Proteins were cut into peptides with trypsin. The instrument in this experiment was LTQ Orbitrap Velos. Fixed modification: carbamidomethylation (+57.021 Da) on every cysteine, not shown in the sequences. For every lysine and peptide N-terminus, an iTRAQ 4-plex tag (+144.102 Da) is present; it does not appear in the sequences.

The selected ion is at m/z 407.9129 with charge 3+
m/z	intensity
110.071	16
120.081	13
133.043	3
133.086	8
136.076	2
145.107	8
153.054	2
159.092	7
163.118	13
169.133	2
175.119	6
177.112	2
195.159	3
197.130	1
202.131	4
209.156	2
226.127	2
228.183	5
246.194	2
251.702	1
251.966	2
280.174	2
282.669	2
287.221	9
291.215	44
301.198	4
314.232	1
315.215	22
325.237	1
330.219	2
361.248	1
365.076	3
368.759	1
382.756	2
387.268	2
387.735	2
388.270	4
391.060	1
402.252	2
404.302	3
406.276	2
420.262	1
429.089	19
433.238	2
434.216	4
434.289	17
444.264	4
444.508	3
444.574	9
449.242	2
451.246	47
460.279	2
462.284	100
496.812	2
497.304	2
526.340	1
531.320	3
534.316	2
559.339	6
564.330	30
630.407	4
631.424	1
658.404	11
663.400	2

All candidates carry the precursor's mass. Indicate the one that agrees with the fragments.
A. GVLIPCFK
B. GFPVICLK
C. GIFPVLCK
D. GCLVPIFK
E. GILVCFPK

Result: C, GIFPVLCK.

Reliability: 0.99
Fragment annotation:
mz,ion
291.215,y1
451.246,y2
226.127,y2++
564.330,y3
282.669,y3++
663.400,y4
202.131,b1
315.215,b2
462.284,b3
559.339,b4
658.404,b5
433.238,y2-H2O
434.216,y2-NH3
287.221,a2
434.289,a3
630.407,a5
169.133,internal PV-CO
197.130,internal PV
120.081,imm(F)
133.043,imm(C(cam))